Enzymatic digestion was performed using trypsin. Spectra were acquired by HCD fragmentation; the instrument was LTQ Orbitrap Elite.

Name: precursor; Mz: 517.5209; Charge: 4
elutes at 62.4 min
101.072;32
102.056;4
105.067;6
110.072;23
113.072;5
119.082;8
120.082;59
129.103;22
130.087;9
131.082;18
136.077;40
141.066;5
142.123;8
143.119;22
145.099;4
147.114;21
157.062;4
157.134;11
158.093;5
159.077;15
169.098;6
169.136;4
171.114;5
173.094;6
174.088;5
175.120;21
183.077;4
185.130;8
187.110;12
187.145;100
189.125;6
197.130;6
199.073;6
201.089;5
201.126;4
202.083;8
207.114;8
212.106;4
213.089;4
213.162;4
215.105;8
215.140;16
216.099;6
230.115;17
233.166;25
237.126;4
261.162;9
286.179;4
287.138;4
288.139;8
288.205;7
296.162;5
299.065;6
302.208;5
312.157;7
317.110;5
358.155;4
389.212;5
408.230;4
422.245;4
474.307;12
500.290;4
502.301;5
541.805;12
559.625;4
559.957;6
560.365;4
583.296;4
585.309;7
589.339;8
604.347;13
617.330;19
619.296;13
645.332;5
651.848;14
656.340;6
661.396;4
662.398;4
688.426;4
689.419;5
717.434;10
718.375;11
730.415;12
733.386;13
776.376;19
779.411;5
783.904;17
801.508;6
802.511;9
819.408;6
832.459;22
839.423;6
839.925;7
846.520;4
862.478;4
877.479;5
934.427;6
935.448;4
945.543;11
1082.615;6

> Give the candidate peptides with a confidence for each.
- TIASQTYGYHIDKDSVIR - 99%

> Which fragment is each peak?
101.072 = imm(Q); 110.072 = imm(H); 136.077 = imm(Y); 158.093 = y1-17; 175.120 = y1; 187.145 = a2; 197.130 = b2-18; 215.140 = b2; 286.179 = b3; 287.138 = ASQ internal; 288.205 = y2; 358.155 = GYH internal; 474.307 = y4; 541.805 = y9^2; 589.339 = y5; 651.848 = y11^2; 717.434 = y6; 733.386 = y12^2; 783.904 = y13^2; 832.459 = y7; 839.423 = y14-17^2; 839.925 = y14-17^2 M+1; 945.543 = y8
Probable second peptide in the scan: ASFIDINQK, 2+, precursor 518.28. Ions: 147.114 = y1; 159.077 = b2; 502.301 = y4; 617.330 = y5; 730.415 = y6; 877.479 = y7